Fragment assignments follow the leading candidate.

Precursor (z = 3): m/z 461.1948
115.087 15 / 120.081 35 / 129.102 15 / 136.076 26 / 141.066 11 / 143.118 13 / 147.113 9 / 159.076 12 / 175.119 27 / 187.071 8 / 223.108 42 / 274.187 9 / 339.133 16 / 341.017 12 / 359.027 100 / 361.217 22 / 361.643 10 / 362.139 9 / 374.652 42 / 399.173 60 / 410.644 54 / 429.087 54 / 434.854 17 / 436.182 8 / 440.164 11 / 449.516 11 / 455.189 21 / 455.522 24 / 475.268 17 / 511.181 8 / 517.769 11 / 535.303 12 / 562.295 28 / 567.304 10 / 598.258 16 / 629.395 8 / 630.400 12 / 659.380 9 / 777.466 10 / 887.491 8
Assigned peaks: 175.119 = y1 +R, 274.187 = y2 +V, 361.217 = y3 +S, 475.268 = y4 +N, 562.295 = y5 +S, 598.258 = y10^2, 399.173 = y10^3, 187.071 = b2 +GE, 159.076 = a2, 455.189 = parent-H2O^3, 455.522 = parent-NH3^3, 120.081 = imm. F, 136.076 = imm. Y
Best candidate: GEAYFVDSNSVR + a calcium ion in place of two protons (+37.947 Da) (site open)
Certainty: very likely, 90%
Taxon: Bacillus atrophaeus | Neutral mass: 1380.563 Da

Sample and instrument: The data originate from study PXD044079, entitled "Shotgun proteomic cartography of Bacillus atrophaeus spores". The sample comes from Bacillus atrophaeus ATCC 9372. Proteolysis: trypsin. Acquired on Q Exactive HF.